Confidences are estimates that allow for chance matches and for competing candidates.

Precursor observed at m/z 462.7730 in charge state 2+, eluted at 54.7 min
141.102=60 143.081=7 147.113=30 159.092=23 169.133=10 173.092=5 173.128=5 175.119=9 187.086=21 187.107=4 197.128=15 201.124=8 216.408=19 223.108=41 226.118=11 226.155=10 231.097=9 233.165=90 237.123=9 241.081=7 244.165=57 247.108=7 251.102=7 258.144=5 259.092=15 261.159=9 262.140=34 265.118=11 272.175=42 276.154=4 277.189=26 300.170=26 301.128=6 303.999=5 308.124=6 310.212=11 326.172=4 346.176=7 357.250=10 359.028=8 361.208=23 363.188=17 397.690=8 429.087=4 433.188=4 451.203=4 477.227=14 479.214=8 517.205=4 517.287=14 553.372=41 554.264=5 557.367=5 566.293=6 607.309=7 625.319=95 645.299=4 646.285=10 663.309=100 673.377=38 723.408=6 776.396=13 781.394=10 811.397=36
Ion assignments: y_1+ +K (147.113), y_2+ +P (244.165), y_3+ +I (357.250), y_5+ +PV (553.372), y_5++ (277.189), b_2+ +EE (259.092), y_2-H2O+ (226.155), b_2-H2O+ (241.081), a_2+ (231.097)
Assignment: EEIPVIPK (very high)
Monoisotopic mass: 923.5328 Da
Explained intensity: 17%
Bonds covered: 5 of 7
Protein's organism: Bos taurus
Precursor neutral mass: 923.531 Da
Residues whose order the peaks leave open: P4-V5

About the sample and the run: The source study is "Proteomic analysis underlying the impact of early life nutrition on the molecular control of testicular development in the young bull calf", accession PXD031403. organism=Bos taurus. Conditions of this sample: material: testes parenchyma. Protease for the digest: trypsin. Tandem mass spectra were obtained on Q Exactive by means of HCD fragmentation.